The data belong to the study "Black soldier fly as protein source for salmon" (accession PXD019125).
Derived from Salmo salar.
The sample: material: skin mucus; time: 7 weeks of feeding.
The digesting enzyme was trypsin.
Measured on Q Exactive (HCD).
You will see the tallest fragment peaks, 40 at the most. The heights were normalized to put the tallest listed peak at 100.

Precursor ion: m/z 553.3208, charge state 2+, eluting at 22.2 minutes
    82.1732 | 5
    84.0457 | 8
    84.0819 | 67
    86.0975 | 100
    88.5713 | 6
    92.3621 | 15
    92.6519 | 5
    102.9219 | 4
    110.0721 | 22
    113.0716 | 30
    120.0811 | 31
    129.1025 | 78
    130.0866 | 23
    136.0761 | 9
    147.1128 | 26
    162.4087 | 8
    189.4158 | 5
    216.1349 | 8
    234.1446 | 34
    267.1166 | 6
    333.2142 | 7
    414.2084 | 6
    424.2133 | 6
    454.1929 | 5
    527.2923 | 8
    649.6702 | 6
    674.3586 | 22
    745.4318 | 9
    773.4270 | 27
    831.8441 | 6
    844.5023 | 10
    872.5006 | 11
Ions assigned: 84.0457 = imm(E-18), 84.0819 = imm(K-17), 86.0975 = imm(L/I), 120.0811 = imm(F), 129.1025 = y1-18, 130.0866 = y1-17, 147.1128 = y1, 216.1349 = y2-18, 234.1446 = y2, 333.2142 = y3, 414.2084 = b3, 527.2923 = b4, 674.3586 = b5, 745.4318 = a6, 773.4270 = b6, 844.5023 = a7, 872.5006 = b7
Best match: REQLFVVSK [99%]
Modifications: none
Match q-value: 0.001
Source protein: aldose reductase (ALDR, B5X9C6)
Precursor neutral mass: 1104.627 Da